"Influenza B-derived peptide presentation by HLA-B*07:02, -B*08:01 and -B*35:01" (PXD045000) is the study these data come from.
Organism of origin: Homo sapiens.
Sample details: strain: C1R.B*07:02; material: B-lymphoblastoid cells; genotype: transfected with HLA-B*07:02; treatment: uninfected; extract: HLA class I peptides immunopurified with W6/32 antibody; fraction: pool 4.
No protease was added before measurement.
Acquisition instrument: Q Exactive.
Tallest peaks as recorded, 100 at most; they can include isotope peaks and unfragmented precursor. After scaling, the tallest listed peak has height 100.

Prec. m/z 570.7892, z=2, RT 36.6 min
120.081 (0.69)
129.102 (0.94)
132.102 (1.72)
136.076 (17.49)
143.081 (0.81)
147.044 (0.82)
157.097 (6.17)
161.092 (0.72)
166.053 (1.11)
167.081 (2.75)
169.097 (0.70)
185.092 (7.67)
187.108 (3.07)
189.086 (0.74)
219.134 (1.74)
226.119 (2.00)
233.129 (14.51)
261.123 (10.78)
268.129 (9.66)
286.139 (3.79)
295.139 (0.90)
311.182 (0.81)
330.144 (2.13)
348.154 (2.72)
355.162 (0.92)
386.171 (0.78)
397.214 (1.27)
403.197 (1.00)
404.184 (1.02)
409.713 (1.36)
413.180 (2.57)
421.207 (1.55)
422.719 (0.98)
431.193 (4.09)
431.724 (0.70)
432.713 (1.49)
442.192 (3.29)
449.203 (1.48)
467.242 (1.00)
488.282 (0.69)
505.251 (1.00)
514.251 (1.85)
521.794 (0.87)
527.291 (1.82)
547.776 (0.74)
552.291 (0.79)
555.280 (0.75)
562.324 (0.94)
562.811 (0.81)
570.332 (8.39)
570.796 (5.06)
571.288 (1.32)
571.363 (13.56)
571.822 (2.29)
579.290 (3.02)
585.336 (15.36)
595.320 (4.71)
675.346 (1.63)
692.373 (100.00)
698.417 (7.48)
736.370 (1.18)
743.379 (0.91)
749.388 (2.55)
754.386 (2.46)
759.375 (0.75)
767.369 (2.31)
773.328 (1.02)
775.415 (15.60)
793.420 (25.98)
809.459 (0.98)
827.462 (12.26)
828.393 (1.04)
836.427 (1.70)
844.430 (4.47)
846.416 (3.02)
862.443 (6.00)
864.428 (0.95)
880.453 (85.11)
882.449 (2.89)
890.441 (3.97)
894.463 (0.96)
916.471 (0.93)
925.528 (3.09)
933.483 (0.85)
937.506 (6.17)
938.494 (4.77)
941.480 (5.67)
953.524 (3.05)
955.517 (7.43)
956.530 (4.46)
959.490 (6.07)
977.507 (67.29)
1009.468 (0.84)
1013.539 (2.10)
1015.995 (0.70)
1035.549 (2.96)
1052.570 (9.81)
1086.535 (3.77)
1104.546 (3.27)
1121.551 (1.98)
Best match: YPSTPGRYSI
Probability correct: 99%
Competing matches: nothing close
Molecular formula: C52H77N13O16
Precursor mass error: +2.4 ppm
Share of listed intensity explained: 67%
Bond coverage: 8 of 9
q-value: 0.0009
Protein match: Filamin-B (FLNB, O75369)
Protein positions: 516-525
Species: Homo sapiens
Order not shown by the fragments: G6-R7
Identified fragments: y1 = 132.102, imm(Y) = 136.076, int. PS-28 = 157.097, int. ST-28 = 161.092, int. PS-18 = 167.081, int. PS = 185.092, int. ST = 189.086, y2 = 219.134, a2 = 233.129, b2 = 261.123, int. PST-18 = 268.129, int. PST = 286.139, int. PGR = 311.182, b3-18 = 330.144, b3 = 348.154, y7^2 = 397.214, a4 = 421.207, b4-18 = 431.193, y8-18^2 = 431.724, b4 = 449.203, y5 = 595.320, y6-17 = 675.346, y6 = 692.373, b7 = 759.375, y7-18 = 775.415, y7 = 793.420, y8-18 = 862.443, y8 = 880.453, y9-18 = 959.490, y9 = 977.507, b9 = 1009.468